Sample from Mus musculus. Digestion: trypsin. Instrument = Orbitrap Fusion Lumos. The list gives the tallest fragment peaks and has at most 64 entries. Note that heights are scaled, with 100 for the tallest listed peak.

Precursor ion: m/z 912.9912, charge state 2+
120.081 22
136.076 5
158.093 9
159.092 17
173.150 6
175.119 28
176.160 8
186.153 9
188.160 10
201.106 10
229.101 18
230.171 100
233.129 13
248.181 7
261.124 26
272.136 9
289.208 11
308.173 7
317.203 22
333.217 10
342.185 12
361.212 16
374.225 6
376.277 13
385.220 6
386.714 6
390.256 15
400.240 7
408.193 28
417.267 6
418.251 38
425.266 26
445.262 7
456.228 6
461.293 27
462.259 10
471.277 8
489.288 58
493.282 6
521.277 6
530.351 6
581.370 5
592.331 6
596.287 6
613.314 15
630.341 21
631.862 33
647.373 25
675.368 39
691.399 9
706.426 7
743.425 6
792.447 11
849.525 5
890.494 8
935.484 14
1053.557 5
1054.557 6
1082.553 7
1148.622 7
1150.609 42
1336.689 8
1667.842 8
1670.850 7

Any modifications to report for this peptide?
Yes, report a TMT 6/10/11-plex tag on the N-terminus.

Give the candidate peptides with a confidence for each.
[TMT6plex]-STAWPYFLPMLNR
Reliability: 0.99

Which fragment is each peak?
175.12 [y(1)] | 630.34 [y(5)] | 743.43 [y(6)] | 890.49 [y(7)] | 1053.56 [y(8)] | 1150.61 [y(9)] | 1336.69 [y(10)] | 317.20 [b(1)] | 418.25 [b(2)] | 489.29 [b(3)] | 675.37 [b(4)] | 935.48 [b(6)] | 1082.55 [b(7)] | 158.09 [y(1)-NH3] | 272.14 [y(2)-NH3] | 385.22 [y(3)-NH3] | 613.31 [y(5)-NH3] | 400.24 [b(2)-H2O] | 471.28 [b(3)-H2O] | 289.21 [a(1)] | 390.26 [a(2)] | 461.29 [a(3)] | 647.37 [a(4)] | 1054.56 [a(7)] | 201.11 [internal PM-CO] | 229.10 [internal PM] | 233.13 [internal PY-CO] | 261.12 [internal PY] | 342.19 [internal LPM] | 408.19 [internal PYF] | 456.23 [internal TAWP] | 521.28 [internal PYFL] | 120.08 [immonium F] | 136.08 [immonium Y] | 159.09 [immonium W] | 230.17 [tag ion]

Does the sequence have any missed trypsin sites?
None present.